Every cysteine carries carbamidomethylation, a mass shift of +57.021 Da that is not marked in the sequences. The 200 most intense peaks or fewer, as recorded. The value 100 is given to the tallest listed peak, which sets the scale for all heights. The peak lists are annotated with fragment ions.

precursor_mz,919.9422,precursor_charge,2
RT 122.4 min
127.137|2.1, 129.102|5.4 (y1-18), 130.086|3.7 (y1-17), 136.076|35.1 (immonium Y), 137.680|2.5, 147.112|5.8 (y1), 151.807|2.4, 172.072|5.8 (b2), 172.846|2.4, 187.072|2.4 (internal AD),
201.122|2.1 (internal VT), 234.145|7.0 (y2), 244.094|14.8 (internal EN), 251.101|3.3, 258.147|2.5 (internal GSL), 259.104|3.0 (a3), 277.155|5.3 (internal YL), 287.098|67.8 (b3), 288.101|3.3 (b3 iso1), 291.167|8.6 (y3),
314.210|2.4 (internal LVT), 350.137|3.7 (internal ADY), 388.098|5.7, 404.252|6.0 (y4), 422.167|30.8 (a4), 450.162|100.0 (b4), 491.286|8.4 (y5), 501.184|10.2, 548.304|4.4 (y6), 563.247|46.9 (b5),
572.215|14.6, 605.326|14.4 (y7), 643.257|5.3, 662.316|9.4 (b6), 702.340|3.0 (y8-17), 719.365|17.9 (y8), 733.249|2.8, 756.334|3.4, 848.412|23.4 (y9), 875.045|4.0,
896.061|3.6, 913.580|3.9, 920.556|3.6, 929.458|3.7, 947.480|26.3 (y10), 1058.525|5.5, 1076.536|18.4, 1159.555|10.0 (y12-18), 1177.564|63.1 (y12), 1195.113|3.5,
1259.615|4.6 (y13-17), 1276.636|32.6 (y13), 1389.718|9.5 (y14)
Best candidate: (+43.01)-GADYLVTEVENGGSLGSK
Conf.: fairly confident
Elemental formula: C77H123N21O31
Precursor mass error: +0.3 ppm
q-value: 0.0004
Measured neutral mass: 1837.870 Da

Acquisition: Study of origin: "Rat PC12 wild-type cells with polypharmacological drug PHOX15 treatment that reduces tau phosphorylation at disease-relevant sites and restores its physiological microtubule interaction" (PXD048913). Sample origin: Rattus norvegicus. Proteolysis: trypsin. The mass spectrometer was Q Exactive.